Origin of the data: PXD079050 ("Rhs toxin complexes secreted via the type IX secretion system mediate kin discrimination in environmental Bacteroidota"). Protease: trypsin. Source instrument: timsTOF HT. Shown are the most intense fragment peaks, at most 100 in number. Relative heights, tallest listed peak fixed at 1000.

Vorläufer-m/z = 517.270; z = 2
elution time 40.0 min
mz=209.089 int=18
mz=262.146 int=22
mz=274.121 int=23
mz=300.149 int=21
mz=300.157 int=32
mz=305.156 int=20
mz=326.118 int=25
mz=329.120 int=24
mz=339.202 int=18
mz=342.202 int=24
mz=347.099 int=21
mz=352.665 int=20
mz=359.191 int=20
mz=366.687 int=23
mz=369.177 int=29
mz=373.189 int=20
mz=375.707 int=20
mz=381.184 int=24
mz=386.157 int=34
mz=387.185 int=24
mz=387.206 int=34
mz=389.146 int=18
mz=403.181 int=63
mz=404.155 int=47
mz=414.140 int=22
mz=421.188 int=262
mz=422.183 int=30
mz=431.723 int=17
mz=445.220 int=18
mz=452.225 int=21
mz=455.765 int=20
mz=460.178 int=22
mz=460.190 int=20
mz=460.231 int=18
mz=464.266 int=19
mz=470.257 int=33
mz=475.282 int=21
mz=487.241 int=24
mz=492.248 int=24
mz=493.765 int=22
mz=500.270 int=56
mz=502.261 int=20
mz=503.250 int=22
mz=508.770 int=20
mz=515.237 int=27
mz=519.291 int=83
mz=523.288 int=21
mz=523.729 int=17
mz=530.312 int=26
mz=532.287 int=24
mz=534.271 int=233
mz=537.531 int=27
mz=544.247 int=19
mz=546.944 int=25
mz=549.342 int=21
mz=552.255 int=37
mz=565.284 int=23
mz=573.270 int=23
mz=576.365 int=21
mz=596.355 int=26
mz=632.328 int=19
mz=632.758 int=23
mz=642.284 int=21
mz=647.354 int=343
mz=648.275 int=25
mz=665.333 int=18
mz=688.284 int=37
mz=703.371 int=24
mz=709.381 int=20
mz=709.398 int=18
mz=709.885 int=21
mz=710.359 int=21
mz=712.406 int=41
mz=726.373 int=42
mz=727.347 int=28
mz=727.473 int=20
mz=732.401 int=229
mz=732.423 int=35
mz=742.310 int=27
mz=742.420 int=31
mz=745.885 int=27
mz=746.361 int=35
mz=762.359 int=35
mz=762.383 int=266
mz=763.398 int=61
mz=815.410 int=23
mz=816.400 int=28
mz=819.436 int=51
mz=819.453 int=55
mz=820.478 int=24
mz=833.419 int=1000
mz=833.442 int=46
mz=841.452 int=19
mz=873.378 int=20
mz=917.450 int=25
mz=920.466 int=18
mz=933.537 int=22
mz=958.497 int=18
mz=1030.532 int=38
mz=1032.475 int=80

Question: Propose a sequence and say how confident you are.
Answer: SIADILC(cam)NK
P(correct): 99%

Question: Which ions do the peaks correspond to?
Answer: int(LC(cam)) at 274.121 | int(IAD) at 300.157 | int(DIL) at 342.202 | a4+ at 359.191 | b4-H2O+ at 369.177 | b4+ at 387.185 | int(ILC(cam)) at 387.206 | y3-NH3+ at 404.155 | y3+ at 421.188 | b5+ at 500.270 | y4+ at 534.271 | y5+ at 647.354 | y6+ at 762.383 | y7-H2O+ at 815.410 | y7-NH3+ at 816.400 | y7+ at 833.419

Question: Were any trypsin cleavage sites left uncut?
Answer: It has none.